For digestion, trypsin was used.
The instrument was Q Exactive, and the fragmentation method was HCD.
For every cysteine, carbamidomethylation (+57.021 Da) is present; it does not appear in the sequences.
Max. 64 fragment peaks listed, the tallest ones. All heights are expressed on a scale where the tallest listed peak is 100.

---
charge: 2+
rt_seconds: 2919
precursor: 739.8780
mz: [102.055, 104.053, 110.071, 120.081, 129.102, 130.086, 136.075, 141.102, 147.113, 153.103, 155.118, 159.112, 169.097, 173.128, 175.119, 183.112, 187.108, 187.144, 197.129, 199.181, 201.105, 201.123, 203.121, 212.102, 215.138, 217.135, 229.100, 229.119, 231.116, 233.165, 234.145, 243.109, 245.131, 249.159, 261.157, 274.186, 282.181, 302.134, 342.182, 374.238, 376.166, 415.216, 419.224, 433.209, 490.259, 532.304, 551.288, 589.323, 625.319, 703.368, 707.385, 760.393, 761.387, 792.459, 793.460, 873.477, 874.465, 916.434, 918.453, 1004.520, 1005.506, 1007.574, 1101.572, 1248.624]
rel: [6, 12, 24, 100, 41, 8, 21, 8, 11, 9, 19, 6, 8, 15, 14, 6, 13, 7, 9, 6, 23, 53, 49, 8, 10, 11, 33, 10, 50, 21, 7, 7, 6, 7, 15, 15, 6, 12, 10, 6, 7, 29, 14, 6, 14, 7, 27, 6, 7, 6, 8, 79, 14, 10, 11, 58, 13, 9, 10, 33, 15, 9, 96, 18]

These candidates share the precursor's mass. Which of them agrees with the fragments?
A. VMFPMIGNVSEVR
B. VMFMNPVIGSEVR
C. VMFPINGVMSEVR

VMFPMIGNVSEVR, option A.

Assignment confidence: 0.99
Matched peaks: imm. E (102.055) | imm. M (104.053) | imm. F (120.081) | internal-VS-CO (159.112) | internal-VS-H2O (169.097) | y1 (175.119) | internal-VS (187.108) | internal-PM-CO (201.105) | internal-EV-CO (201.123) | a2 (203.121) | internal-MI-CO (217.135) | internal-PM (229.100) | internal-EV (229.119) | b2 (231.116) | internal-MI (245.131) | y2 (274.186) | internal-PMI (342.182) | internal-MFP (376.166) | internal-VSEV (415.216) | y4 (490.259) | y10++ (551.288) | y5 (589.323) | y6 (703.368) | y7 (760.393) | y8 (873.477) | y9 (1004.520) | y10 (1101.572) | y11 (1248.624)